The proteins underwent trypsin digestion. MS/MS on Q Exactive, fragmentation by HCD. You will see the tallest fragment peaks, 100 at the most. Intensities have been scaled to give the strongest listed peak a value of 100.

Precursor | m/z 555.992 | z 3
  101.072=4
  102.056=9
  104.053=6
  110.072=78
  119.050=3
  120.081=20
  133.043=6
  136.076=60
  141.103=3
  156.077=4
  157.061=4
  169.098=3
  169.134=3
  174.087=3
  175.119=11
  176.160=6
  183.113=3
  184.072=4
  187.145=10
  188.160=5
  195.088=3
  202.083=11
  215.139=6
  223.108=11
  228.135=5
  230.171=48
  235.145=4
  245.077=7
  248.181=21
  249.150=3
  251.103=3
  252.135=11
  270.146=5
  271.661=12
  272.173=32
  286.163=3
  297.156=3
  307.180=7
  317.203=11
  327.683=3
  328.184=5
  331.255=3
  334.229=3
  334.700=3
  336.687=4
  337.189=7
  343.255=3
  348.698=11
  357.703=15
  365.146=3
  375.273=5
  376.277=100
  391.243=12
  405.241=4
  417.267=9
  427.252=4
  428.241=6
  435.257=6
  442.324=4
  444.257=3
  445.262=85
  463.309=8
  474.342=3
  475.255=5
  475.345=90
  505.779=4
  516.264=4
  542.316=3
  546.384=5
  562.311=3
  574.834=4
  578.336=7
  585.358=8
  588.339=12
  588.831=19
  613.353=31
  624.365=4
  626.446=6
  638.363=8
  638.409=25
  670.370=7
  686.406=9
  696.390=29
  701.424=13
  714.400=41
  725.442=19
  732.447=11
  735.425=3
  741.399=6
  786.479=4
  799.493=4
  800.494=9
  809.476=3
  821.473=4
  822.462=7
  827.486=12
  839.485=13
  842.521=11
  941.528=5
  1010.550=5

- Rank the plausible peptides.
  [+229.1629]-SQPATLNSYVK[+229.1629] - 99%

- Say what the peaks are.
  101.072 -> imm. Q | 136.076 -> imm. Y | 141.103 -> internal-PA-CO | 169.098 -> internal-PA | 174.087 -> internal-NS-CO | 184.072 -> internal-NS-H2O | 187.145 -> internal-TL-CO | 202.083 -> internal-NS | 215.139 -> internal-TL | 223.108 -> internal-SY-CO | 228.135 -> internal-LN | 230.171 -> whole tag | 251.103 -> internal-SY | 252.135 -> internal-PAT-H2O | 270.146 -> internal-PAT | 297.156 -> internal-QPA | 317.203 -> b1 | 365.146 -> internal-NSY | 376.277 -> y1 | 417.267 -> a2 | 427.252 -> b2-H2O | 445.262 -> b2 | 475.345 -> y2 | 542.316 -> b3 | 585.358 -> a4 | 613.353 -> b4 | 638.409 -> y3 | 686.406 -> a5 | 696.390 -> b5-H2O | 714.400 -> b5 | 725.442 -> y4 | 799.493 -> a6 | 809.476 -> b6-H2O | 821.473 -> y5-H2O | 822.462 -> y5-NH3 | 827.486 -> b6 | 839.485 -> y5 | 941.528 -> b7 | 1010.550 -> b8-H2O